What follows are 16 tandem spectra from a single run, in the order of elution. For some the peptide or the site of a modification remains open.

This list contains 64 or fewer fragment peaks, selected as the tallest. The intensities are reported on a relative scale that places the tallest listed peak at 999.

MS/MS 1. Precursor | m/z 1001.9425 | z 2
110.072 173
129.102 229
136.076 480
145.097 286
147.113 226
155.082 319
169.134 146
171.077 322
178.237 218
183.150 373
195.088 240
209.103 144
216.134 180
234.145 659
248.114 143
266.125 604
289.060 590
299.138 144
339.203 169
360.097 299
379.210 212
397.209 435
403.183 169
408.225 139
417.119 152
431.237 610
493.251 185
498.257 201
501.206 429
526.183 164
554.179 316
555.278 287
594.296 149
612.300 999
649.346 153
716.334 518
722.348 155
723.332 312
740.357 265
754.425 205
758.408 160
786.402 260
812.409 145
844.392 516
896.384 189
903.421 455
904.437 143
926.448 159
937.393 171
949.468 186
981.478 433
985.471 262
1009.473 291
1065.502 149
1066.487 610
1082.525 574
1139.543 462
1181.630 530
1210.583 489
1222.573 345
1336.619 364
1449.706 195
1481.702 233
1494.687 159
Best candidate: C[Trioxidation]HAGHLNGVYYQGGTYSK, probability 90%
Precursor error: +3.3 ppm; Order taken from the database: G8-V9
Peak labels: 110.072 imm. H, 129.102 y1-H2O, 136.076 imm. Y, 147.113 y1, 195.088 int(GH), 209.103 int(HA), 216.134 y2-H2O, 234.145 y2, 266.125 int(HAG), 289.060 b2, 360.097 b3, 379.210 int(AGHL), 397.209 y3, 403.183 int(HAGH), 417.119 b4, 498.257 y4, 526.183 a5, 554.179 b5, 555.278 y5, 612.300 y6, 722.348 y7-H2O, 723.332 y7-NH3, 740.357 y7, 903.421 y8, 926.448 y17++, 937.393 b9, 1066.487 y9, 1222.573 y11, 1336.619 y12, 1449.706 y13

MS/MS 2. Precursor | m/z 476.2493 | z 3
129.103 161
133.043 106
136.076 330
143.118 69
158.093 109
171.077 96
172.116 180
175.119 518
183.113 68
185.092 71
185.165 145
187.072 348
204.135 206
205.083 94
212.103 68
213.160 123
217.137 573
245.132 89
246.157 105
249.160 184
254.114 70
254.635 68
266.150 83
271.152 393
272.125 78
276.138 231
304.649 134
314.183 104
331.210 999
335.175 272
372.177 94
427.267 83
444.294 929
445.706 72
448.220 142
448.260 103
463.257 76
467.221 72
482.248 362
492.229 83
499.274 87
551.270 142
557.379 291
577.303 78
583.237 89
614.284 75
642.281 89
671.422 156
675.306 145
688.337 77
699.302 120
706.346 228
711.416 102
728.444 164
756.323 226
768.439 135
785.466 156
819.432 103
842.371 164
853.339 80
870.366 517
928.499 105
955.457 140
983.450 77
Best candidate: [Carbamyl]-ARPNC[Carbamidomethyl]GGNLLGVR, probability 85%; or none of these, probability 15%
Precursor error: +0.1 ppm; Order taken from the database: A1-R2, P3-N4, G11-V12
Peak labels: 133.043 imm. C(cam), 158.093 y1-NH3, 175.119 y1, 212.103 int(PN), 271.152 b2, 314.183 y3-NH3, 331.210 y3, 427.267 y4-NH3, 444.294 y4, 482.248 b4, 492.229 b9++, 557.379 y5, 614.284 a5, 642.281 b5, 671.422 y6, 699.302 b6, 711.416 y7-NH3, 728.444 y7, 756.323 b7, 768.439 y8-NH3, 785.466 y8, 842.371 a8, 853.339 b8-NH3, 870.366 b8, 955.457 a9, 983.450 b9

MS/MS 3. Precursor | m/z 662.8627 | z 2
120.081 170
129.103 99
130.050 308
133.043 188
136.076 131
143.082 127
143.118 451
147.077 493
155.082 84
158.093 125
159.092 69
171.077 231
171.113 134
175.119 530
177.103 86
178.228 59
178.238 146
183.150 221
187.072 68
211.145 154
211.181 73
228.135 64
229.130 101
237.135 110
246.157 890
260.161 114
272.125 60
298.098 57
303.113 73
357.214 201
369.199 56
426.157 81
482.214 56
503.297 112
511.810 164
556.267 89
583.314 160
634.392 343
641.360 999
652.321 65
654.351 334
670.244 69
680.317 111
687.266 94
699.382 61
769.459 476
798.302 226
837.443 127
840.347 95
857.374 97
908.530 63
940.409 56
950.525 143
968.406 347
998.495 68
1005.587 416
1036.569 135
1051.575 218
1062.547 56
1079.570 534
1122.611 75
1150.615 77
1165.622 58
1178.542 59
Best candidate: [Carbamyl]-VC[Carbamidomethyl]PRPLALEAR, probability 85%; or none of these, probability 15%
Precursor error: +2.0 ppm; Order taken from the database: P3-R4, P5-A7
Peak labels: 133.043 imm. C(cam), 143.082 b1, 158.093 y1-NH3, 175.119 y1, 229.130 y2-NH3, 246.157 y2, 303.113 b2, 503.297 y9-NH3++, 511.810 y9++, 556.267 b4, 583.314 y10-NH3++, 654.351 prec-NH3++, 769.459 y7, 837.443 b7, 908.530 y8-NH3, 950.525 b8, 1005.587 y9-NH3, 1051.575 a9, 1062.547 b9-NH3, 1079.570 b9, 1122.611 a10, 1150.615 b10, 1165.622 y10-NH3

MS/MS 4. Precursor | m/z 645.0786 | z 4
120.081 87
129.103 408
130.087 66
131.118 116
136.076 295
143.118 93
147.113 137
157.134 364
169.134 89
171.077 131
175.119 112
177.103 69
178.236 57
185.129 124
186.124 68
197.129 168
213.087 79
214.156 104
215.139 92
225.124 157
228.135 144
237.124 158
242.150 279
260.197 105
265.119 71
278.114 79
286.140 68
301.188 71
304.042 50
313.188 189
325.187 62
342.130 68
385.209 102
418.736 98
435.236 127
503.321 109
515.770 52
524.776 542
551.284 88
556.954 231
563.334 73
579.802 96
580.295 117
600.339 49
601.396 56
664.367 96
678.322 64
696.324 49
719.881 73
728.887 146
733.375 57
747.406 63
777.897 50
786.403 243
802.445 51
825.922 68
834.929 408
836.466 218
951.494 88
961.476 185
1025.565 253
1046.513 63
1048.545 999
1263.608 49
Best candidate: not identified

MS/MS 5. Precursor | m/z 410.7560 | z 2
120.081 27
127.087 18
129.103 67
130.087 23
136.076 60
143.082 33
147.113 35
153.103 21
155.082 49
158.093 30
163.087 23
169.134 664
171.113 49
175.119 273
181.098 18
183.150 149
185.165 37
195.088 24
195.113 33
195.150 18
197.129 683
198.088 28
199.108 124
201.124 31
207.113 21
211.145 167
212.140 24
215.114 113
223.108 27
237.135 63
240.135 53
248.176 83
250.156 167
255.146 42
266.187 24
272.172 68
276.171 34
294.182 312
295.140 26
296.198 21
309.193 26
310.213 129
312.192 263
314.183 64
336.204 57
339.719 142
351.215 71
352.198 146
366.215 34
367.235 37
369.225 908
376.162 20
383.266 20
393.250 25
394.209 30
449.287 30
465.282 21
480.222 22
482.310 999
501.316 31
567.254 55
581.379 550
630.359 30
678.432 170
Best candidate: [Carbamyl]-VPVIPPR, probability 90%
Precursor error: +0.9 ppm; Order taken from the database: none
Peak labels: 143.082 b1, 158.093 y1-NH3, 169.134 int(PV-CO), 175.119 y1, 183.150 int(IP-CO), 195.113 int(PP), 197.129 int(PV), 211.145 int(IP), 212.140 a2, 240.135 b2, 255.146 y2-NH3, 272.172 y2, 310.213 int(PVI), 339.719 y6++, 351.215 y3-H2O, 352.198 y3-NH3, 369.225 y3, 465.282 y4-NH3, 482.310 y4, 581.379 y5, 678.432 y6

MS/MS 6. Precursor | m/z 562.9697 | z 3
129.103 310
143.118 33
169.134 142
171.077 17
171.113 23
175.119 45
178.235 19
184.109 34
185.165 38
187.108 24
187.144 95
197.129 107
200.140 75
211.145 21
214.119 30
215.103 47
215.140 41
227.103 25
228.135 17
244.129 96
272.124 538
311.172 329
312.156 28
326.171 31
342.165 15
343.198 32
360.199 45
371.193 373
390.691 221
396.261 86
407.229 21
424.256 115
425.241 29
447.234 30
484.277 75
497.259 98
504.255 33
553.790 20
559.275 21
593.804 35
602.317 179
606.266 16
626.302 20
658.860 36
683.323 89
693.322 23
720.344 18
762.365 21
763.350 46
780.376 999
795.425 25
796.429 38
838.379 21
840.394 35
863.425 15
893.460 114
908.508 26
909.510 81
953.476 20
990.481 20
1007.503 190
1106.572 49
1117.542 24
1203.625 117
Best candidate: [Carbamidomethyl]-VDVIPVNLPGEHGQR, probability 70%; or none of these, probability 30%
Peak labels: 129.103 a1, 169.134 int(PV-CO), 175.119 y1, 187.108 int(DV-CO), 197.129 int(PV), 200.140 int(NL-CO), 211.145 int(IP), 214.119 int(VN), 215.103 int(DV), 228.135 int(NL), 244.129 a2, 272.124 b2, 311.172 int(PVN), 342.165 y6++, 343.198 a3, 360.199 y3, 371.193 b3, 390.691 y7++, 424.256 int(IPVN), 425.241 int(DVIP), 447.234 y8++, 484.277 b4, 497.259 y4, 504.255 y9++, 553.790 y10++, 593.804 y11-NH3++, 602.317 y11++, 606.266 int(PGEHGQ), 626.302 y5, 658.860 y12++, 683.323 y6, 762.365 y7-H2O, 763.350 y7-NH3, 780.376 y7, 893.460 y8, 990.481 y9-NH3, 1007.503 y9, 1106.572 y10, 1203.625 y11

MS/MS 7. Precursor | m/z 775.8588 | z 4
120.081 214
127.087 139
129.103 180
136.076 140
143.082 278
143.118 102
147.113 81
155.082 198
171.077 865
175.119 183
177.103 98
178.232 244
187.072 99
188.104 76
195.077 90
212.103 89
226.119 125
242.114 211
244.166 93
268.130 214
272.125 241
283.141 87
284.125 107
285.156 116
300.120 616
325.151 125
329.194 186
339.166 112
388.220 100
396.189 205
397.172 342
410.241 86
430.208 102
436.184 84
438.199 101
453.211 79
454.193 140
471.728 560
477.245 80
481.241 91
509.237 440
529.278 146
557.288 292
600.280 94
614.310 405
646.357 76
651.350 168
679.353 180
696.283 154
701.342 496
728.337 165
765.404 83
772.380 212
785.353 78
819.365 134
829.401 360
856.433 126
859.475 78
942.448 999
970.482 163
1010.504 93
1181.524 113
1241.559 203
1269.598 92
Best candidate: GLP[Oxidation]GPP[Oxidation]GAP[Oxidation]GPQGFQGPP[Oxidation]GEP[Oxidation]GEP[Oxidation]GASGPMGPR, probability 35%; or none of these, probability 65%
Peak labels: 120.081 imm. F, 143.118 a2, 175.119 y1, 242.114 int(P[Oxidation]GA), 268.130 int(P[Oxidation]GP), 283.141 int(GPQ), 300.120 int(P[Oxidation]GE), 325.151 int(GPP[Oxidation]G), 329.194 y3, 339.166 int(PP[Oxidation]GA), 396.189 int(P[Oxidation]GPQ), 397.172 int(PP[Oxidation]GE), 430.208 int(PQGF), 438.199 int(P[Oxidation]GPP[Oxidation]G), 453.211 int(P[Oxidation]GPQG), 471.728 y10++, 509.237 int(P[Oxidation]GPP[Oxidation]GA), 557.288 y5, 600.280 int(P[Oxidation]GPQGF), 614.310 y6, 701.342 y7, 772.380 y8, 819.365 y17++, 829.401 y9, 942.448 y10, 1241.559 y13

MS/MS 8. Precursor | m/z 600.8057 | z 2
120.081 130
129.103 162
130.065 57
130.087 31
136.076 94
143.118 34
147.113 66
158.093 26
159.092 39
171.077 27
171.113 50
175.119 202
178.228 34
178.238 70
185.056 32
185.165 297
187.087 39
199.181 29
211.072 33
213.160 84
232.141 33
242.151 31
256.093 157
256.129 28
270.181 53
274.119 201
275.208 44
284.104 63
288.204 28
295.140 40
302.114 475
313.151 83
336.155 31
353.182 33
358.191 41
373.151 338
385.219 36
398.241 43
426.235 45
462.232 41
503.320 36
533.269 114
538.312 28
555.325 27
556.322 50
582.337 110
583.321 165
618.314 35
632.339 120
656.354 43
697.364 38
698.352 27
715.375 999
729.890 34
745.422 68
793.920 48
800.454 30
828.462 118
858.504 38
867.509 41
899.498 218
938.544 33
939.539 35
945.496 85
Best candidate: DWALPSAVGER, probability 99%
Precursor error: +2.8 ppm; Order taken from the database: D1-W2, P5-E10
Peak labels: 143.118 int(AV-CO), 158.093 y1-NH3, 159.092 imm. W, 171.113 int(AV), 175.119 y1, 256.129 int(PSA), 274.119 a2, 284.104 b2-H2O, 302.114 b2, 358.191 y7++, 373.151 b3, 697.364 y7-H2O, 698.352 y7-NH3, 715.375 y7, 828.462 y8, 899.498 y9

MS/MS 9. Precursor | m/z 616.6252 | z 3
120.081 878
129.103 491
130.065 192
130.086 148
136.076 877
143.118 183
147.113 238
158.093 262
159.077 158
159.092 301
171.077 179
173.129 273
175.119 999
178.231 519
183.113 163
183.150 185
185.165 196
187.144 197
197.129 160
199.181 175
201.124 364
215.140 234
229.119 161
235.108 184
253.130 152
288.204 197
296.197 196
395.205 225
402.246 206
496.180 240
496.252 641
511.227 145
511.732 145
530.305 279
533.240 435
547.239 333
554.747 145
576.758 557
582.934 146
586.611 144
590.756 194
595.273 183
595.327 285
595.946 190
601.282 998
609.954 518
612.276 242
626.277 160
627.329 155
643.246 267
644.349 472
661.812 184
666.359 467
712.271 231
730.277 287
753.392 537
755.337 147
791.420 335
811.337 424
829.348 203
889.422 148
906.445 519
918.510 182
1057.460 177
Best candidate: [Carbamyl]-AEDHFSVIDFNQNIR, probability 85%; or none of these, probability 15%
Precursor error: -3.3 ppm; Order taken from the database: A1-H4
Peak labels: 120.081 imm. F, 158.093 y1-NH3, 175.119 y1, 288.204 y2, 402.246 y3, 496.180 b4, 530.305 y4, 643.246 b5, 644.349 y5, 712.271 b6-H2O, 730.277 b6, 791.420 y6, 811.337 b7-H2O, 829.348 b7, 889.422 y7-NH3, 906.445 y7, 1057.460 b9

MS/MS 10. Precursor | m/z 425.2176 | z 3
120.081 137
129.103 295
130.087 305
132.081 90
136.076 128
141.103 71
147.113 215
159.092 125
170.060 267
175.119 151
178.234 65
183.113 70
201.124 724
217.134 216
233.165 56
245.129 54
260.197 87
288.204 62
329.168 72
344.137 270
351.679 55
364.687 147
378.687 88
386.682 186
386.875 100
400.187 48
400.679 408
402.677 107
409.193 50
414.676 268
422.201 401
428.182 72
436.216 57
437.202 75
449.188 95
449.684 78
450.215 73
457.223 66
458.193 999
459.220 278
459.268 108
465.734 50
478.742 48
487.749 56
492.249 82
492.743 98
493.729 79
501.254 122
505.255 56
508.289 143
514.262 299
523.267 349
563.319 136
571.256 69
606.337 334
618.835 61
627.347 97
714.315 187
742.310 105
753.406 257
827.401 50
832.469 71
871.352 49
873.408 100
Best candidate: DLATVYVDVLK + a calcium ion in place of two protons (+37.947 Da) (site open), probability 35%; or none of these, probability 65%
Peak labels: 129.103 y1-H2O, 130.087 y1-NH3, 136.076 imm. Y, 147.113 y1, 201.124 a2, 260.197 y2, 378.687 y6-H2O++, 386.875 y10+++, 478.742 y8-H2O++, 487.749 y8++, 514.262 y9-H2O++, 523.267 y9++

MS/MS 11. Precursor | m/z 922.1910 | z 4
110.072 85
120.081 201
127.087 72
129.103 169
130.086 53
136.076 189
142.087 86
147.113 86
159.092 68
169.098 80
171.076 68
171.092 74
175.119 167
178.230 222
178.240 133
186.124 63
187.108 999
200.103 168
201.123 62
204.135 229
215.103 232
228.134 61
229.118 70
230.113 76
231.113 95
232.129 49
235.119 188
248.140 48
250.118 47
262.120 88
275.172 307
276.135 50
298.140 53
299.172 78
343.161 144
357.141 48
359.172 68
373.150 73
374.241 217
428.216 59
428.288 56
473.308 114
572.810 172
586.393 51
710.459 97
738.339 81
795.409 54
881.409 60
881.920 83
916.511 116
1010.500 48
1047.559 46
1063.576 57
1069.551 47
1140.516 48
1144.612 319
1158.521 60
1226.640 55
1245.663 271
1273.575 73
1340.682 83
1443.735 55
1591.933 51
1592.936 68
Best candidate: N[Deamidated]VQFNYPHTSVTDVTQNNFHNYFGGSEIVVAGK selected as M+1, probability 85%; or none of these, probability 15%
Order taken from the database: N1-V2, F4-H20, G24-E27
Peak labels: 110.072 imm. H, 120.081 imm. F, 129.103 y1-H2O, 130.086 y1-NH3, 136.076 imm. Y, 147.113 y1, 186.124 y2-H2O, 187.108 a2, 201.123 int(VT), 204.135 y2, 215.103 b2, 228.134 int(VQ), 230.113 int(TQ), 235.119 int(PH), 248.140 int(QF-CO), 262.120 int(FN), 275.172 y3, 276.135 int(QF), 343.161 b3, 374.241 y4, 473.308 y5, 586.393 y6, 916.511 y10, 1063.576 y11, 1226.640 y12, 1340.682 y13

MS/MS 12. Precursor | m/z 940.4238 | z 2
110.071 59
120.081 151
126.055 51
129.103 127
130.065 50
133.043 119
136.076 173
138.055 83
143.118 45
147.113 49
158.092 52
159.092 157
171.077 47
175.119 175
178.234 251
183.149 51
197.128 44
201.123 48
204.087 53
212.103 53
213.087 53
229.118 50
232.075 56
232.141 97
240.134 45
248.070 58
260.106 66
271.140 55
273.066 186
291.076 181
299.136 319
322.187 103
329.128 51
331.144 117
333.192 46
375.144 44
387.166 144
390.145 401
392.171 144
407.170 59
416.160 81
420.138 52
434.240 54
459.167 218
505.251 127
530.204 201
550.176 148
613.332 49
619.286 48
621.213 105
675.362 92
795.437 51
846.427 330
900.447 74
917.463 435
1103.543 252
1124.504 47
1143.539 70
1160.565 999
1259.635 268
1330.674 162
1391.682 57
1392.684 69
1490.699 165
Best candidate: [Carbamyl]-SC[Carbamidomethyl]VC[Carbamidomethyl]AVGWAGNGILC[Carbamidomethyl]GR, probability 90%
Precursor error: +2.3 ppm; Order taken from the database: S1-C2, G10-N11, G12-I13
Peak labels: 133.043 imm. C(cam), 158.092 y1-NH3, 159.092 imm. W, 175.119 y1, 232.075 int(C[Carbamidomethyl]A), 232.141 y2, 260.106 int(C[Carbamidomethyl]V), 273.066 b2-H2O, 291.076 b2, 331.144 int(VC[Carbamidomethyl]A), 375.144 y3-NH3, 390.145 b3, 392.171 y3, 420.138 int(C[Carbamidomethyl]VC[Carbamidomethyl]), 505.251 y4, 550.176 b4, 621.213 b5, 675.362 y6, 846.427 y8, 917.463 y9, 1103.543 y10, 1143.539 y11-NH3, 1160.565 y11, 1259.635 y12, 1330.674 y13, 1490.699 y14

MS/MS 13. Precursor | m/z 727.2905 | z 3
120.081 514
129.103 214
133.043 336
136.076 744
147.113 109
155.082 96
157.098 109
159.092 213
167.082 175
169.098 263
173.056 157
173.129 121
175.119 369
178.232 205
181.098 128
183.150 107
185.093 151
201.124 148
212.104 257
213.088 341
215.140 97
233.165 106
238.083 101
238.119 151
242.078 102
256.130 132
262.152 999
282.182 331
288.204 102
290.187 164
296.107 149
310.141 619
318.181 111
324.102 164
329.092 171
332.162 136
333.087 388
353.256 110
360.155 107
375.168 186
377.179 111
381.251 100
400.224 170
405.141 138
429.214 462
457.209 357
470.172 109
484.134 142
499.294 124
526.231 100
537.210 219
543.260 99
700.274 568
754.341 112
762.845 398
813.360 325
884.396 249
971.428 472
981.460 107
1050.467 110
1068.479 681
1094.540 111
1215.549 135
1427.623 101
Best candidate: [Carbamyl]-EC[Carbamidomethyl]YC[Carbamidomethyl]PPDFPSALYC[Carbamidomethyl]DSR, probability 90%
Precursor error: +2.4 ppm; Order taken from the database: Y3-C4, P6-D7
Peak labels: 120.081 imm. F, 133.043 imm. C(cam), 136.076 imm. Y, 157.098 int(PS-CO), 167.082 int(PS-H2O), 173.056 b1, 175.119 y1, 185.093 int(PS), 213.088 int(PD), 238.119 int(PSA-H2O), 256.130 int(PSA), 262.152 y2, 296.107 int(C[Carbamidomethyl]Y-CO), 310.141 int(PPD), 324.102 int(C[Carbamidomethyl]Y), 332.162 int(FPS), 333.087 b2, 360.155 y3-NH3, 377.179 y3, 457.209 int(PPDF), 470.172 int(C[Carbamidomethyl]PPD), 484.134 int(C[Carbamidomethyl]YC[Carbamidomethyl]), 526.231 y9-NH3++, 537.210 y4, 700.274 y5, 762.845 y13++, 813.360 y6, 884.396 y7, 971.428 y8, 1050.467 y9-H2O, 1068.479 y9, 1215.549 y10, 1427.623 y12

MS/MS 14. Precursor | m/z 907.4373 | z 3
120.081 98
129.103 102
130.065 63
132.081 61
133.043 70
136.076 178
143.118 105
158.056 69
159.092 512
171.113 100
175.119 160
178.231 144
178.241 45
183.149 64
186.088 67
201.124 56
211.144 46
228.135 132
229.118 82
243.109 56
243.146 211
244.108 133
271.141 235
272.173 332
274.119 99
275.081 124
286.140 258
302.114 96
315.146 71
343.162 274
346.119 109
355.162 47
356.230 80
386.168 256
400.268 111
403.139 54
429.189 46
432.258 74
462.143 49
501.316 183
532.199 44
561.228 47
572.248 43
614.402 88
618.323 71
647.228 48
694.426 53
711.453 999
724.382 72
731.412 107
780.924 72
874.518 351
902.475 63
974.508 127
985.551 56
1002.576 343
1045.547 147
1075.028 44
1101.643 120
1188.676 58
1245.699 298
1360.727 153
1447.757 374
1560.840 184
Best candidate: [Carbamyl]-GGLDWC[Carbamidomethyl]NAGWLSDGSVQYPITKPR, probability 90%
Precursor error: +3.2 ppm; Order taken from the database: G1-G2, C6-A8, G9-W10
Peak labels: 133.043 imm. C(cam), 136.076 imm. Y, 143.118 int(GL-CO), 158.056 b2, 159.092 imm. W, 171.113 int(GL), 175.119 y1, 183.149 int(PI-CO), 186.088 int(NA), 201.124 int(LS), 211.144 int(PI), 228.135 int(VQ), 229.118 int(LD), 243.109 int(NAG), 243.146 a3, 244.108 int(GW), 271.141 b3, 272.173 y2, 274.119 int(DW-CO), 275.081 int(C[Carbamidomethyl]N), 286.140 int(GLD), 302.114 int(DW), 315.146 int(AGW), 346.119 int(C[Carbamidomethyl]NA), 356.230 y6++, 386.168 b4, 400.268 y3, 403.139 int(C[Carbamidomethyl]NAG), 429.189 int(NAGW), 462.143 int(DWC[Carbamidomethyl]), 501.316 y4, 532.199 int(WC[Carbamidomethyl]NA), 572.248 b5, 614.402 y5, 694.426 y6-NH3, 711.453 y6, 724.382 y13++, 780.924 y14++, 874.518 y7, 902.475 y16++, 985.551 y8-NH3, 1002.576 y8, 1075.028 y19++, 1101.643 y9, 1188.676 y10, 1245.699 y11, 1360.727 y12, 1447.757 y13, 1560.840 y14

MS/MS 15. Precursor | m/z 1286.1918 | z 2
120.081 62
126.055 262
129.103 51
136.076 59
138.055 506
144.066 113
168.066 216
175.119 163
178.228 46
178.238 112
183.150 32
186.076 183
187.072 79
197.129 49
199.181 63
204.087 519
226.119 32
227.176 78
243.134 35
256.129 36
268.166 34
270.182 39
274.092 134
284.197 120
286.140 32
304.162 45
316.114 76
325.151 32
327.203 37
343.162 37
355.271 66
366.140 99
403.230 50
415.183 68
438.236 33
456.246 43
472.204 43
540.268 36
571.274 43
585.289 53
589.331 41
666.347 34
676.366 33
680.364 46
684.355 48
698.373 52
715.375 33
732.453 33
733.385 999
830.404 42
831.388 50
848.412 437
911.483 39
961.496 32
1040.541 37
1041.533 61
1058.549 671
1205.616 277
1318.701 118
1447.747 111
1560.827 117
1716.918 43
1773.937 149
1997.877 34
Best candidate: LLGVGEEVGGVLELFPIN[Deamidated]GSSVVER selected as M+1, probability 90%
Order taken from the database: V4-E7, S21-V22
Peak labels: 120.081 imm. F, 175.119 y1, 187.072 int(GE), 199.181 a2, 227.176 b2, 243.134 int(LE), 270.182 int(LGV), 284.197 b3, 286.140 int(VGE), 304.162 y2, 316.114 int(GEE), 327.203 int(LGVG), 343.162 int(GVGE), 403.230 y3, 415.183 int(VGEE), 589.331 y5, 676.366 y6, 680.364 b7-H2O, 698.373 b7, 715.375 y7-H2O, 733.385 y7, 830.404 y8-H2O, 831.388 y8-NH3, 848.412 y8, 911.483 b10, 961.496 y9, 1040.541 y10-H2O, 1058.549 y10, 1205.616 y11, 1318.701 y12, 1447.747 y13, 1560.827 y14, 1716.918 y16, 1773.937 y17

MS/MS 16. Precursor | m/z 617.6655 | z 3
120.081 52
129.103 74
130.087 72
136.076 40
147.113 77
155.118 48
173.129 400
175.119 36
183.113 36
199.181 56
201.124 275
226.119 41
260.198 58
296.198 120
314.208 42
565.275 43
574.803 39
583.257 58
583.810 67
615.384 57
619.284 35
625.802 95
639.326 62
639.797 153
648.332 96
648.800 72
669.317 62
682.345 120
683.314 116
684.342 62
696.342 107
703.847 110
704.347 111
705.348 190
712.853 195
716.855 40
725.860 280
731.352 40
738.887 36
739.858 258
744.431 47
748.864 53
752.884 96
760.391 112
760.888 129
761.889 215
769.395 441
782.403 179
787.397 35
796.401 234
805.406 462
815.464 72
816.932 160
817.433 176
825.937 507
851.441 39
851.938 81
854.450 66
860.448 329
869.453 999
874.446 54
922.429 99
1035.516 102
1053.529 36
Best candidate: no peptide assigned

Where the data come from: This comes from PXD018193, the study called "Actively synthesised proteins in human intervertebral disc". In terms of species, the sample is from Homo sapiens. Sample conditions: material: nucleus pulposus; treatment: ex vivo explant culture with heavy arginine and lysine in hypoxia (1% oxygen); time: 7 days; medium: arginine- and lysine-free alpha-MEM with 10% dialysed FBS, Arg6 and Lys4. Enzyme: trypsin. The fragmentation method was HCD, and the measurements were made on Orbitrap Fusion Lumos.